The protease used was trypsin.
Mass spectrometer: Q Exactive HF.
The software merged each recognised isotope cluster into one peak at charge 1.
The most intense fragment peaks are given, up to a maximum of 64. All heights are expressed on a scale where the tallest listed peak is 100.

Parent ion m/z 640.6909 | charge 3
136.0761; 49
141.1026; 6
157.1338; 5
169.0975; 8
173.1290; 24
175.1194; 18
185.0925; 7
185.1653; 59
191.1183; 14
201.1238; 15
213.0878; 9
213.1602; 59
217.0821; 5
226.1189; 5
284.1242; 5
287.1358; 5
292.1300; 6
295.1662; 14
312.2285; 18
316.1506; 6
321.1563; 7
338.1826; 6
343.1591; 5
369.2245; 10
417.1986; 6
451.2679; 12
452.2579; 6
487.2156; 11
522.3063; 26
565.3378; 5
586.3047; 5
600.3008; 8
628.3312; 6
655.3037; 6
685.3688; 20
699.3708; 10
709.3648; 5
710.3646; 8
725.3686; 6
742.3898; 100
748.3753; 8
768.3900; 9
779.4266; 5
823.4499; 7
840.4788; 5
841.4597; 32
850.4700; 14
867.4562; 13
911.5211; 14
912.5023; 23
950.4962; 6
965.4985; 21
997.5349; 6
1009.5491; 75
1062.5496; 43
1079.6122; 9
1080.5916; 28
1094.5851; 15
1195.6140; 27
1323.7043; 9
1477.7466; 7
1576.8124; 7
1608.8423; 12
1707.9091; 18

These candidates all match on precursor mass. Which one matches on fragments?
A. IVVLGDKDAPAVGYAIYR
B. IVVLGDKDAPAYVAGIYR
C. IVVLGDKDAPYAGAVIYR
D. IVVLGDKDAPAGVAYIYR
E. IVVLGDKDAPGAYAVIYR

A. Matched b and y ion counts: 20 for A, 17 for B, 15 for C, 18 for D and 15 for E.

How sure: firm, 99%
Assigned peaks: 742.3898 (y(6)); 1009.5491 (y(9)); 185.1653 (a(2)); 213.1602 (b(2)); 136.0761 (Y immonium); 841.4597 (y(7)); 1080.5916 (y(10)); 1195.6140 (y(11)); 522.3063 (y(4)); 912.5023 (y(8)); 685.3688 (y(5)); 175.1194 (y(1)); 312.2285 (b(3)); 1707.9091 (y(16)); 911.5211 (b(9)); 1608.8423 (y(15)); 451.2679 (y(3)); 1323.7043 (y(12)); 1079.6122 (b(11)); 169.0975 (AP internal); 748.3753 (y(14)++); 1477.7466 (y(14)-H2O); 321.1563 (y(2)-NH3); 292.1300 (GYA internal); 338.1826 (y(2)); 725.3686 (y(6)-NH3); 141.1026 (AP-CO internal); 840.4788 (b(8)); 284.1242 (DAP internal)